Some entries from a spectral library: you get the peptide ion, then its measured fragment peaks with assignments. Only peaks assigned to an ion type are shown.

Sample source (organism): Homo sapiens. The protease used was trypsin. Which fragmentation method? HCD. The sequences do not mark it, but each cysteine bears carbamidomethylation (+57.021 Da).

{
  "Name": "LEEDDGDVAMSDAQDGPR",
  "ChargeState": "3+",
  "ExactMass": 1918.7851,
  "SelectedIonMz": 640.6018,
  "msms": {"143.1177": [10, "int VA-CO"],"171.1126": [20, "int VA"],"175.1187": [26, "y(1)"],"203.0667": [11, "int SD"],"215.1388": [29, "a(2)"],"241.0816": [8, "int EE-H2O"],"243.1335": [31, "b(2)"],"259.0922": [9, "int EE"],"272.1718": [9, "y(2)"],"288.0816": [11, "int DDG"],"329.1926": [100, "y(3)"],"334.1061": [8, "int MSD"],"372.1747": [11, "b(3)"],"403.1086": [10, "int DDGD"],"444.2194": [17, "y(4)"],"572.2763": [22, "y(5)"],"643.3146": [48, "y(6)"],"756.2662": [8, "b(7)-H2O"],"758.3419": [37, "y(7)"],"774.2780": [38, "b(7)"],"827.3619": [11, "y(8)-H2O"],"845.3734": [77, "y(8)"],"873.3434": [9, "b(8)"],"944.3797": [8, "b(9)"],"958.3996": [11, "y(9)-H2O"],"976.4139": [40, "y(9)"],"1029.4335": [8, "y(10)-H2O"]}
}
How sure: confident

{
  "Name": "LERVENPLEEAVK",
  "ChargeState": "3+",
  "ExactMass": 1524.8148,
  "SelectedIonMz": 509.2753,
  "msms": {"102.0547": [9, "Imm-E"],"129.1023": [29, "y(1)-H2O"],"130.0863": [15, "y(1)-NH3"],"147.1130": [36, "y(1)"],"171.1121": [4, "int AV"],"215.1391": [7, "a(2)"],"243.1348": [8, "b(2)"],"246.1821": [9, "y(2)"],"259.0915": [8, "int EE"],"314.1764": [11, "b(5)++"],"317.2195": [8, "y(3)"],"330.1314": [13, "int EEA"],"340.1897": [6, "int PLE"],"371.2002": [11, "b(6)++"],"393.2238": [51, "y(7)++"],"399.2368": [6, "b(3)"],"419.7283": [11, "b(7)++"],"429.2021": [7, "int EEAV"],"446.2655": [13, "y(4)"],"498.3078": [7, "b(4)"],"557.3006": [9, "y(5)-H2O"],"575.3041": [64, "y(5)"],"627.3451": [34, "b(5)"],"688.3832": [27, "y(6)"],"706.8762": [17, "y(12)++"],"724.3622": [14, "b(6)-NH3"],"741.3885": [100, "b(6)"],"785.4398": [33, "y(7)"]}
}
How sure: confident

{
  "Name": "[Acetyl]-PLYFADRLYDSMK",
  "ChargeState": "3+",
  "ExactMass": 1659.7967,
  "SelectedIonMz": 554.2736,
  "msms": {"104.0526": [11, "Imm-M"],"112.0756": [100, "a(1)"],"120.0808": [5, "Imm-F"],"129.1023": [13, "y(1)-H2O"],"130.0862": [14, "y(1)-NH3"],"136.0757": [14, "Imm-Y"],"147.1128": [24, "y(1)"],"225.1600": [29, "a(2)"],"235.1457": [4, "b(2)-H2O"],"249.1593": [7, "int LY-CO"],"253.1543": [14, "b(2)"],"277.1557": [2, "int LY"],"278.1530": [8, "y(2)"],"365.1846": [10, "y(3)"],"456.7379": [2, "y(7)++"],"480.2138": [4, "y(4)"],"549.7695": [3, "y(9)++"],"550.2722": [4, "y(9)++ isotope"],"623.2979": [17, "y(10)++"],"643.2698": [3, "y(5)"],"648.8218": [4, "b(10)++"],"692.3396": [3, "b(11)++"],"704.8312": [43, "y(11)++"],"761.3733": [38, "y(12)++"],"912.4744": [2, "y(7)"],"1098.5033": [6, "y(9)"],"1245.5997": [6, "y(10)"]}
}
How sure: confident

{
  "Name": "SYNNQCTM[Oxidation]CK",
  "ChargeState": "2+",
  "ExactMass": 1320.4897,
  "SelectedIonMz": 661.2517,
  "msms": {"101.0711": [2, "Imm-Q"],"129.1021": [10, "y(1)-H2O"],"133.0431": [5, "Imm-C(cam)"],"136.0756": [25, "Imm-Y"],"147.1128": [8, "y(1)"],"201.0984": [2, "int NN-CO"],"223.1074": [100, "a(2)"],"229.0926": [7, "int NN"],"251.1024": [16, "b(2)"],"278.1142": [6, "int YN"],"289.1344": [2, "y(2)-H2O"],"307.1431": [16, "y(2)"],"347.1357": [1, "b(3)-H2O"],"357.1501": [2, "int NNQ"],"365.1448": [4, "b(3)"],"390.1780": [4, "y(3)-CH4SO"],"454.1789": [10, "y(3)"],"462.1601": [5, "b(4)-NH3"],"479.1845": [4, "b(4)"],"491.2295": [6, "y(4)-CH4SO"],"555.2279": [13, "y(4)"],"590.2188": [4, "b(5)-NH3"],"607.2449": [2, "b(5)"],"651.2570": [10, "y(5)-CH4SO"],"698.2305": [1, "y(5)-NH3"],"715.2574": [18, "y(5)"],"826.2871": [4, "y(6)-NH3"],"843.3112": [5, "y(6)"],"940.3336": [1, "y(7)-NH3"],"957.3666": [7, "y(7)"],"1007.3995": [8, "y(8)-CH4SO"],"1054.3662": [5, "y(8)-NH3"],"1071.3911": [8, "y(8)"]}
}
How sure: confident

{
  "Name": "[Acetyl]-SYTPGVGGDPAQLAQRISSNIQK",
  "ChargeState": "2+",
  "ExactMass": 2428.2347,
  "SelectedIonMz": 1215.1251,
  "msms": {"136.0755": [14, "Imm-Y"],"155.0797": [3, "int PG"],"254.1499": [7, "int PGV"],"258.1437": [5, "y(2)-NH3"],"275.1024": [24, "b(2)-H2O"],"275.1716": [10, "y(2)"],"293.1131": [15, "b(2)"],"311.1708": [4, "int PGVG"],"366.1654": [8, "a(3)"],"376.1507": [6, "b(3)-H2O"],"388.2514": [3, "y(3)"],"394.1605": [26, "b(3)"],"483.2195": [26, "int PGVGGD"],"548.2352": [9, "b(5)"],"589.3284": [4, "y(5)"],"647.2993": [4, "b(6)"],"676.3583": [4, "y(6)"],"777.4421": [46, "y(14)++"],"863.4641": [2, "y(16)++"],"891.9825": [12, "y(17)++"],"941.5060": [3, "y(18)++"],"1009.5372": [3, "y(20)-H2O++"],"1010.0361": [8, "y(20)-NH3++"],"1018.5467": [100, "y(20)++"],"1069.0731": [17, "y(21)++"],"1073.6078": [3, "y(9)"],"1144.6359": [4, "y(10)"],"1150.6090": [7, "y(22)++"],"1206.1167": [16, "precursor-H2O++"],"1257.7324": [5, "y(11)"],"1385.7891": [5, "y(12)"],"1536.8455": [4, "y(14)-NH3"],"1553.8740": [37, "y(14)"],"1640.8118": [2, "b(16)"],"1725.9191": [10, "y(16)"],"1753.9053": [4, "b(17)"],"1782.9454": [32, "y(17)"],"1840.9155": [3, "b(18)"],"1882.0360": [2, "y(18)"],"1939.0269": [8, "y(19)"]}
}
How sure: confident